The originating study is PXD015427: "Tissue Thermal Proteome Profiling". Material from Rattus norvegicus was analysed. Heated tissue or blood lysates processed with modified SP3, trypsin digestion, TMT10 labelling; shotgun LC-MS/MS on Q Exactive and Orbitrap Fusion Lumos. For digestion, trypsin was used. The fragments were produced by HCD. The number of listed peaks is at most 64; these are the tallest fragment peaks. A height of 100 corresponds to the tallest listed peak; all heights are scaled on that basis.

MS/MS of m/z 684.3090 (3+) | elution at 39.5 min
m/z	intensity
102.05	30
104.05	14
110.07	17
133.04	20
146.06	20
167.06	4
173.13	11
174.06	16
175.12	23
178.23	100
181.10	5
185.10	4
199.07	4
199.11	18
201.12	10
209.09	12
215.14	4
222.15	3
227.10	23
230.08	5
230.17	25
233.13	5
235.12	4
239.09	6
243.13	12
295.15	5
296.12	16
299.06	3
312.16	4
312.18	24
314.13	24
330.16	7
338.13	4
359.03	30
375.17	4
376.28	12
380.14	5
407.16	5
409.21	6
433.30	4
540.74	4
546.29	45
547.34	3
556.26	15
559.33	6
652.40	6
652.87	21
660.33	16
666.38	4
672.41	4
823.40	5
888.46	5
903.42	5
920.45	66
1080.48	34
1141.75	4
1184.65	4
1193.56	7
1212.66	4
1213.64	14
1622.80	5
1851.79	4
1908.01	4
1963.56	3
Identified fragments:
102.05 → immonium E
104.05 → immonium M
110.07 → immonium H
133.04 → immonium C(cam)
146.06 → a1
174.06 → b1
175.12 → y1
295.15 → y2-NH3
296.12 → int(PES-H2O)
312.18 → y2
314.13 → int(PES)
330.16 → int(ESI)
375.17 → int(PYN)
540.74 → y8++
546.29 → y4
556.26 → int(PESIE)
660.33 → y5
823.40 → y6
903.42 → y7-NH3
920.45 → y7
1080.48 → y8
1193.56 → y9
Candidates, best first:
1. [Acetyl]-MEPESIEIC[Carbamidomethyl]PYNPHHR, 99%
Modified residues: acetylation on the N-terminus and carbamidomethylation on C9
Elemental formula: C88H131N25O28S2
Mass error: +0.7 ppm
Intensity explained: 50%
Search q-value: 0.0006
Observed mass: 2049.905 Da
Residues whose order the peaks leave open: E2-E7, P13-H14